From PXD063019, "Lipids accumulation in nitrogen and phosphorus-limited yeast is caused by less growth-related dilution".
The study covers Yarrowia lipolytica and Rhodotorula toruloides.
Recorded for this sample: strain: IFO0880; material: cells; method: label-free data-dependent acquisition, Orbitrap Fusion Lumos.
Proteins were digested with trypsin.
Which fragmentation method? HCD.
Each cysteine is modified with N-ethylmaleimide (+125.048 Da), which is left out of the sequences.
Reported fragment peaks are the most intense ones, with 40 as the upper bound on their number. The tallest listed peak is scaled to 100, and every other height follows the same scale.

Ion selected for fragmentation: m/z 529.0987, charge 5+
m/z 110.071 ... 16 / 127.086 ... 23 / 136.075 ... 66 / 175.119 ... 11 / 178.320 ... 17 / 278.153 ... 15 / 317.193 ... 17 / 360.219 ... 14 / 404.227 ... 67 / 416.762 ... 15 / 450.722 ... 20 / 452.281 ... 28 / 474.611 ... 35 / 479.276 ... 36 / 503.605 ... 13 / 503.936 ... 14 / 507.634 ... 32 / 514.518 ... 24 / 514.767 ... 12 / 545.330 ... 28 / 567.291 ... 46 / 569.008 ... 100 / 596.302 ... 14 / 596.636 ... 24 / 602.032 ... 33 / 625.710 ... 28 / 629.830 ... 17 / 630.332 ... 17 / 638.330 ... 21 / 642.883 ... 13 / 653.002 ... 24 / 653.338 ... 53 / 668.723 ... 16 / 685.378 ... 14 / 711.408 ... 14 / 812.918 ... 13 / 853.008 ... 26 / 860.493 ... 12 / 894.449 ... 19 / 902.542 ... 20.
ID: LRNVVHLAPVANHVLAVAEAYSAAR [almost certain]
Elemental formula: C118H193N37O32 | Theoretical neutral mass: 2640.4612 Da | Share of listed intensity explained: 65% | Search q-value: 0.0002 | Precursor neutral mass: 2640.457 Da
Explained peaks: 110.071 is imm H | 127.086 is b2-NH3 2+ | 136.075 is imm Y | 175.119 is y1 | 317.193 is y3 | 360.219 is b6 2+ | 404.227 is y4 | 416.762 is b7 2+ | 452.281 is b8 2+ | 474.611 is b13 3+ | 507.634 is b14 3+ | 545.330 is b15 3+ | 567.291 is y5 | 569.008 is b16 3+ | 602.032 is b17 3+ | 625.710 is b18 3+ | 638.330 is y6 | 642.883 is b12 2+ | 668.723 is b19 3+ | 711.408 is b13 2+ | 853.008 is b16 2+ | 902.542 is b17 2+